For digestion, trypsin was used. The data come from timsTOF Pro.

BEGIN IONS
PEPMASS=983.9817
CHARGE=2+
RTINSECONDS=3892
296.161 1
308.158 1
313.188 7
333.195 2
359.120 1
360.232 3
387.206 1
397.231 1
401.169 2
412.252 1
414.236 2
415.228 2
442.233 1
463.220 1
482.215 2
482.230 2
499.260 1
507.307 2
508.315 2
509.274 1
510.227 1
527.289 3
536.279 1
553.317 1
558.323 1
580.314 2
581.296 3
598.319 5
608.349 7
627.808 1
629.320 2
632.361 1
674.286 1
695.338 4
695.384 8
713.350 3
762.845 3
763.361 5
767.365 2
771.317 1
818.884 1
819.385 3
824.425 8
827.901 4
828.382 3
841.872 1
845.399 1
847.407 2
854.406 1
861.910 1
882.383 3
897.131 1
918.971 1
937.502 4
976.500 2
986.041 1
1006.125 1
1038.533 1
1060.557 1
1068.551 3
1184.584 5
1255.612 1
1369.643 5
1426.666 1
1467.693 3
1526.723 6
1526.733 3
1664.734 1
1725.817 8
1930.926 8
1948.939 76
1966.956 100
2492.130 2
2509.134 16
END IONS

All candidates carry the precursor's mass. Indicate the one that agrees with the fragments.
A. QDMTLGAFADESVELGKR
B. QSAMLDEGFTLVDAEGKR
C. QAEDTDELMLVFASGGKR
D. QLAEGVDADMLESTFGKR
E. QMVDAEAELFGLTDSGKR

The answer is QLAEGVDADMLESTFGKR, option D.

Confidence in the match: firm
Annotated peaks: b3-NH3 296.16, b3 313.19, internal FGK 333.20, y3 360.23, internal EGVD 401.17, a4 414.24, b4 442.23, b5-NH3 482.23, b5 499.26, y4 507.31, b6-H2O 580.31, b6-NH3 581.30, b6 598.32, y5 608.35, y11 2+ 627.81, b7-H2O 695.34, y6 695.38, b7 713.35, y14 2+ 763.36, b8-NH3 767.37, y15-H2O 2+ 818.88, y15-NH3 2+ 819.39, y7 824.43, y15 2+ 827.90, y16-H2O 2+ 854.41, b9-NH3 882.38, y8 937.50, y9 1068.55, y12 1369.64, b16 1664.73, y16 1725.82, precursor 1966.96